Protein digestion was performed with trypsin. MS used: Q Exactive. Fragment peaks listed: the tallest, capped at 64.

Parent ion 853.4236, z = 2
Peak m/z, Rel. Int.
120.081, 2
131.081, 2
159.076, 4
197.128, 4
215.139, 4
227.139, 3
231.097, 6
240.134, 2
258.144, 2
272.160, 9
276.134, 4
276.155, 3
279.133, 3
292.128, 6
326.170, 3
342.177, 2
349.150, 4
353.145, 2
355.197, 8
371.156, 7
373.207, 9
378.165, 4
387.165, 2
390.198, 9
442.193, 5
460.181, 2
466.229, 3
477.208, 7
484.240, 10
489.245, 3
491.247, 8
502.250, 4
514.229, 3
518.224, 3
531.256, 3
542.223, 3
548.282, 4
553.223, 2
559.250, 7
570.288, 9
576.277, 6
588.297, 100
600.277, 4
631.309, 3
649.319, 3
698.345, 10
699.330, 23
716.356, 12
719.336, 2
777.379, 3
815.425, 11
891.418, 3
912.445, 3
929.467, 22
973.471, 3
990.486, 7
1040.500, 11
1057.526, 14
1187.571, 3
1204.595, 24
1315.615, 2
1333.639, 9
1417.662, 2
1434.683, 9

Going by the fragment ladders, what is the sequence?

Precursor neutral mass is 1704.833 Da (m/z 853.4236, charge state 2+).

y ladder, read from the C-terminal end, beginning with water plus a proton (19.018):
y2 276.155: +257.137 = a mass that would fit E + K, or R + T
y3 390.198: +114.043 = N
y4 491.247: +101.049 = T
y5 588.297: +97.050 = P
y6 716.356: +128.059 = Q
y7 815.425: +99.069 = V
y8 929.467: +114.042 = N
y9 1057.526: +128.059 = Q
y10 1204.595: +147.069 = F
y11 1333.639: +129.044 = E
y12 1434.683: +101.044 = T
What is left from the last y ion to MH+: 271.16 = residues not identified by this step

For the b series, read from the N-terminus and start from a proton (1.007):
b2 159.076: +158.069 = a mass that would fit A + S, or G + T
b3 272.160: +113.084 = L/I
b4 373.207: +101.047 = T
b5 502.250: +129.043 = E
b6 649.319: +147.069 = F
b7 777.379: +128.060 = Q
b8 891.418: +114.039 = N
b9 990.486: +99.068 = V

Partial sequence: [158.069]LTEFQNVQPTN[257.137]. Leu and Ile weigh the same, so both are written L.

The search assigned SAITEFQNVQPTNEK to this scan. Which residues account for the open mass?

SA weighs 158.069, for the gap of 158.069.
EK weighs 257.138, for the gap of 257.137.
Whole peptide: calculated 1704.832 Da, measured 1704.833.

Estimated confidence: confident
Marked peaks: 120.081 [immonium F], 131.081 [a(2)], 159.076 [b(2)], 197.128 [internal IT-H2O], 215.139 [internal IT], 231.097 [internal TE], 258.144 [y(2)-H2O], 272.160 [b(3)], 276.134 [internal FQ], 276.155 [y(2)], 342.177 [internal QNV], 355.197 [b(4)-H2O], 373.207 [b(4)], 378.165 [internal TEF], 390.198 [y(3)], 442.193 [internal PTNE], 484.240 [b(5)-H2O], 489.245 [internal FQNV], 491.247 [y(4)], 502.250 [b(5)], 570.288 [y(5)-H2O], 588.297 [y(5)], 631.309 [b(6)-H2O], 649.319 [b(6)], 698.345 [y(6)-H2O], 699.330 [y(6)-NH3], 716.356 [y(6)], 777.379 [b(7)], 815.425 [y(7)], 891.418 [b(8)], 912.445 [y(8)-NH3], 929.467 [y(8)], 990.486 [b(9)], 1040.500 [y(9)-NH3], 1057.526 [y(9)], 1187.571 [y(10)-NH3], 1204.595 [y(10)], 1315.615 [y(11)-H2O], 1333.639 [y(11)], 1417.662 [y(12)-NH3], 1434.683 [y(12)]